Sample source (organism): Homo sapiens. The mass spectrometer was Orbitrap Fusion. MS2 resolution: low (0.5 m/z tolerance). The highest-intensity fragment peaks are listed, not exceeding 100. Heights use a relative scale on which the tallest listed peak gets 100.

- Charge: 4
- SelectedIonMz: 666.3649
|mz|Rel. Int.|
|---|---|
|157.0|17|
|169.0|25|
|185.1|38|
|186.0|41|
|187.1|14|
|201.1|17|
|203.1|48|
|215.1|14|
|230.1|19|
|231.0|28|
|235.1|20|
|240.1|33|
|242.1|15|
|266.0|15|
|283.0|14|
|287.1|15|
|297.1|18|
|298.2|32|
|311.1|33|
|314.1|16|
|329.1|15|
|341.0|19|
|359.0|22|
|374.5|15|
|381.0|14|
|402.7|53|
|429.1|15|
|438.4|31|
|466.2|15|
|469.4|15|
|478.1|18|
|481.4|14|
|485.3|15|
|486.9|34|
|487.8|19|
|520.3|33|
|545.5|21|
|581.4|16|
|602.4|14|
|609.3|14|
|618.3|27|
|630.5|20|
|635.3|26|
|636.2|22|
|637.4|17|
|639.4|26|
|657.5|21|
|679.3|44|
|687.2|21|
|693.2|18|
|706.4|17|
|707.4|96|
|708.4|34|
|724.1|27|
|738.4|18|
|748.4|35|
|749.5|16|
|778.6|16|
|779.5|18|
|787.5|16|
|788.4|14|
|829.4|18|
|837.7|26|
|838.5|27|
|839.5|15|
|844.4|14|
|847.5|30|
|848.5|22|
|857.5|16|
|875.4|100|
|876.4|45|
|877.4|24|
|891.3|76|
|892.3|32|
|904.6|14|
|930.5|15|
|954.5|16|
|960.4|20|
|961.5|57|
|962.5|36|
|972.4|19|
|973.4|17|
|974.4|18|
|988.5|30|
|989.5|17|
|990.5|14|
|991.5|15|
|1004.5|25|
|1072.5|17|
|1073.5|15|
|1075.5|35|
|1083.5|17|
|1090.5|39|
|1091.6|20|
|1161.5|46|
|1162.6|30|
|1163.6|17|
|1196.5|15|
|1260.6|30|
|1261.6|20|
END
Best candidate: SPR[Label:13C(6)15N(4)]PTSAPAITQGQVAEGGVLDASAK[Label:13C(6)15N(2)]K[Label:13C(6)15N(2)]
Conf.: 0.99
Modifications: a heavy SILAC label on R3, a heavy SILAC label on K26 and a heavy SILAC label on K27
Molecular formula: C94[13C]18H190N26[15N]8O39
Error: +0.3 ppm
Neutral mass: 2661.430 Da
Order taken from the database: S1-P2, R3-A7, G13-Q14, A23-K27
Peak identities:
b9 875.4
b7 707.4
y10 961.5
b8++ 402.7
y12 1161.5
b9 M+1 876.4
y11 1090.5
b2 185.1
y10 M+1 962.5
y7 748.4
b7 M+1 708.4
y5 520.3
b9++ 438.4
y13 1260.6
y8 847.5
b10 988.5
y12 M+1 1162.6
b6-H2O or y6-NH3 618.3
y6 635.3
b11++ 545.5
y11 M+1 1091.6
y13 M+1 1261.6
a2 157.0
b10 M+1 989.5
y7 M+1 749.5
y19++ 930.5
y9 904.6
b12++ 609.3
y10++ 481.4